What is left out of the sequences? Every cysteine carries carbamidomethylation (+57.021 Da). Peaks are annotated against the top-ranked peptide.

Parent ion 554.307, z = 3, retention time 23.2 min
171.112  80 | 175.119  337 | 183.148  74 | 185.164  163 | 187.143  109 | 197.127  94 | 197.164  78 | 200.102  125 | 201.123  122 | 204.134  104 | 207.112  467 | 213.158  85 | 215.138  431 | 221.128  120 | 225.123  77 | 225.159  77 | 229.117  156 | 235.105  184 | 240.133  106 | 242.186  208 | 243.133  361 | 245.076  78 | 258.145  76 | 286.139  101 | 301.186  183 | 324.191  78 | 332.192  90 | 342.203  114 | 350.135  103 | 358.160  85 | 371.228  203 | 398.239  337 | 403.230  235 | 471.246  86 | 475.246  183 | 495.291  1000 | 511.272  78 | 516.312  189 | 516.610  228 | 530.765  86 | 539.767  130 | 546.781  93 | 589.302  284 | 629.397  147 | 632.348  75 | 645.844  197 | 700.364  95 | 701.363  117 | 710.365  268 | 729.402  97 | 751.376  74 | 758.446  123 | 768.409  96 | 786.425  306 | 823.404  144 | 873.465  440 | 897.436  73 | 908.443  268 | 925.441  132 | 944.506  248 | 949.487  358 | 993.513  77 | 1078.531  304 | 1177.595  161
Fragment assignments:
y5+: 495.291
int EL-CO: 215.138
int EL: 243.133
y9+: 949.487
y4+: 398.239
y8+: 786.425
y10+: 1078.531
y11++: 589.302
y13++: 710.365
y14+++: 516.610
b2+: 242.186
b3+: 371.228
y12++: 645.844
y3+: 301.186
y9++: 475.246
int LV-CO: 185.164
y11+: 1177.595
int VE: 229.117
y10++: 539.767
int VE-CO: 201.123
y13-H2O++: 701.363
int ELV: 342.203
int KE-H2O: 240.133
y2+: 204.134
int EYG: 350.135
y7+: 729.402
int ELVE: 471.246
y10-H2O++: 530.765
int LV: 213.158
int ELV-H2O: 324.191
b2-NH3+: 225.159
int EL-H2O: 225.123
int KE: 258.145
y6+: 632.348
Suggested sequence: LKELVEYGPHPPPGK, 0.99
PTMs: none
Formula: C78H121N19O21
Calculated monoisotopic mass: 1659.8984 Da
Intensity explained: 60%
Backbone bonds with an ion: 13 of 14
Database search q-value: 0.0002
Measured neutral mass: 1659.899 Da

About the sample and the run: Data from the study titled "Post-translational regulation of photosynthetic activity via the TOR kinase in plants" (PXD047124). Sampled organism(s): Nicotiana benthamiana. Sample details: material: leaf; treatment: AZD-8055 (TOR inhibitor); dose: 10 µM. Proteins were cut into peptides with trypsin. Mass spectrometer Q Exactive, fragmentation HCD.